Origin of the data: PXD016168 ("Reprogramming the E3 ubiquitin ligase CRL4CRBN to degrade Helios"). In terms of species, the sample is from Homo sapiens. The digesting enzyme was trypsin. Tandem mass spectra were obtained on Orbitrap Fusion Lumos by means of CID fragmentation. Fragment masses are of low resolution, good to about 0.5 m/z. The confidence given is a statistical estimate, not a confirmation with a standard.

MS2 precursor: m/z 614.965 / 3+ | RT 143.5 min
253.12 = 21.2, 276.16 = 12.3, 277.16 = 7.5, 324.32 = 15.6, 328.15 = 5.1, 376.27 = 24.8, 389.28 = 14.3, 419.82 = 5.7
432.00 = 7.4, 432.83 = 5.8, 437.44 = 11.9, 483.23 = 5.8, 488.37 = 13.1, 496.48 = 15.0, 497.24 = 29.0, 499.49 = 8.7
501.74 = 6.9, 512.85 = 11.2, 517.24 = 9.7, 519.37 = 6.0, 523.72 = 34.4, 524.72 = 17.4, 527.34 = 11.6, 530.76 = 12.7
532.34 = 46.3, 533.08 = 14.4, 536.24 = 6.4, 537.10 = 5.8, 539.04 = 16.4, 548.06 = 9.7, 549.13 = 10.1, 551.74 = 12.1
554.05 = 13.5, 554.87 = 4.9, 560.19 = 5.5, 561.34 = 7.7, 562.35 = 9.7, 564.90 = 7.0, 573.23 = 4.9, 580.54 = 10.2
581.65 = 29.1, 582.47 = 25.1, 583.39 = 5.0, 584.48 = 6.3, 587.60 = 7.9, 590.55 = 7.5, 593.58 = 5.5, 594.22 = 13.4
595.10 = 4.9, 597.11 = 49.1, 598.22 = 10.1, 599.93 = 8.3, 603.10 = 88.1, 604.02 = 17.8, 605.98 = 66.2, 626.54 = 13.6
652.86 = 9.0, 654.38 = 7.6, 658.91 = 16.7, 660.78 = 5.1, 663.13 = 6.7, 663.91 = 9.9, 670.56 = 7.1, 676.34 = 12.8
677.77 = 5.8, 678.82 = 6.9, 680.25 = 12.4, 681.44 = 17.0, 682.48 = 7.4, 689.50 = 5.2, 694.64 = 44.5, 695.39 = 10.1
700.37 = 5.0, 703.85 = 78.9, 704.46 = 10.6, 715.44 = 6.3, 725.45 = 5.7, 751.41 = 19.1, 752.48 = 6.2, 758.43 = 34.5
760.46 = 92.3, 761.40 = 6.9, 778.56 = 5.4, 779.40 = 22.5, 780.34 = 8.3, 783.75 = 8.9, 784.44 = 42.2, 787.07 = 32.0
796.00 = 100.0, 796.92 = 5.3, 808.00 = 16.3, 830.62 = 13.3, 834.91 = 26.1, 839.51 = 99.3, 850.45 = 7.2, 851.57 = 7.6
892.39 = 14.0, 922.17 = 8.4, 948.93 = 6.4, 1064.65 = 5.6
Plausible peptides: {"(+229.16)-ETTDTDTADQVIASF": "90%"}
Mods: a TMT 6/10/11-plex tag on the N-terminus
Formula: C75[13C]4H124N17[15N]O32
Theoretical neutral mass: 1841.8734 Da
Explained intensity: 37%
Protein: Alpha-actinin-4 (ACTN4, O43707)
Protein positions: 838-852
Protein's organism: Homo sapiens
Measured neutral mass: 1841.873 Da
Specificity: one end was not made by the enzyme
Residues the ladder does not order: E1-T3, T5-D6, D9-Q10
Peak labels: y2 = 253.12, y3 = 324.32, y4 = 437.44, y5 = 536.24, y7 = 779.40, y8 = 850.45, b3 = 561.34, b4 = 676.34, b6 = 892.39, b7(2+) = 497.24, b8 = 1064.65, b10(2+) = 654.38, b11(2+) = 703.85, b12(2+) = 760.46, b13(2+) = 796.00, b14(2+) = 839.51, b7-18(2+) = 488.37, b8-18(2+) = 523.72, b13-18(2+) = 787.07, b14-18(2+) = 830.62, y7 13C = 780.34